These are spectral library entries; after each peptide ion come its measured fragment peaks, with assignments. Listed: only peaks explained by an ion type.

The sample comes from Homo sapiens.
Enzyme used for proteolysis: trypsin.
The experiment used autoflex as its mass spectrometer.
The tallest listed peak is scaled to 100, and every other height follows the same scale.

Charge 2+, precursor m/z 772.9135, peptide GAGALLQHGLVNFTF
267.134	52	y_2
414.209	18	y_3
528.241	23	y_4
566.315	37	b_12++
639.846	69	b_13++
690.366	26	b_14++
748.405	38	b_8
764.408	18	precursor-NH3++
805.432	41	b_9
918.515	87	b_10
1017.576	100	b_11
1062.518	20	y_9
1131.615	54	b_12
1278.696	53	b_13
Match confidence: almost certain